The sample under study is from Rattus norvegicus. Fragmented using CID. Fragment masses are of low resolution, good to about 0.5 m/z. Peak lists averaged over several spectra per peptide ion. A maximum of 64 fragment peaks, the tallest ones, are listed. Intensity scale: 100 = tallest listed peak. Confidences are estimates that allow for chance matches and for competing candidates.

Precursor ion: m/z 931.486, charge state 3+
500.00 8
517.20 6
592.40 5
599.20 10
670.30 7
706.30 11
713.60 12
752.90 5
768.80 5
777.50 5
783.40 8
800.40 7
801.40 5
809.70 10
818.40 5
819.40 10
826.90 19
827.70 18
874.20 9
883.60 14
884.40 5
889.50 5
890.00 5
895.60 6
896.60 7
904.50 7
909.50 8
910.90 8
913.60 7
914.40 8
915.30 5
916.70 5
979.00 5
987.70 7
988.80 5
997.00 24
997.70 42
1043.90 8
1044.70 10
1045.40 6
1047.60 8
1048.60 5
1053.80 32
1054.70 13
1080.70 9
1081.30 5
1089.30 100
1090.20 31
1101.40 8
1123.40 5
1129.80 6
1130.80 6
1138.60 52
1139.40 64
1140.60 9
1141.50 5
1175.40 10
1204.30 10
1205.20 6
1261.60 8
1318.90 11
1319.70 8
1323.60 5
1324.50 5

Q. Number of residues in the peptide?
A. The peptide is 25 residues long.

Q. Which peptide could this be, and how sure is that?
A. GVDNMVAINLIVQHIQDILNGDLC[Carbamidomethyl]K
Match probability: 99%
Also possible: none

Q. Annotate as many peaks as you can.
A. 1089.30 (y19^2+) | 1138.60 (y20^2+) | 1053.80 (y18^2+) | 997.00 (y17^2+) | 826.90 (y14^2+) | 883.60 (y15^2+) | 713.60 (y12^2+) | 1318.90 (y23^2+) | 706.30 (y6) | 819.40 (y7) | 809.70 (b15^2+) | 599.20 (b6-NH3) | 1175.40 (y10) | 1204.30 (y21^2+) | 1261.60 (y22^2+) | 914.40 (b9) | 1047.60 (y9) | 783.40 (b8-NH3) | 987.70 (b18^2+) | 800.40 (b8) | 670.30 (b7-NH3) | 752.90 (b14^2+) | 592.40 (y5) | 1048.60 (y9 isotope) | 777.50 (y13^2+) | 915.30 (b9 isotope)

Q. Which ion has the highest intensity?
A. The peak at m/z 1089.30 is assigned to y19^2+, which represents the last 19 residues (AINLIVQHIQDILNGDLCK), charge 2+.

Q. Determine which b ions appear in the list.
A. b8, b9, b14, b15 and b18.

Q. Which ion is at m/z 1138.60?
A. The peak at m/z 1138.60 is the ion y20^2+, which here means the last 20 residues (VAINLIVQHIQDILNGDLCK), charge 2+.

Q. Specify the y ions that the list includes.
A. y5, y6, y7, y9, y10, y12, y13, y14, y15, y17, y18, y19, y20, y21, y22 and y23.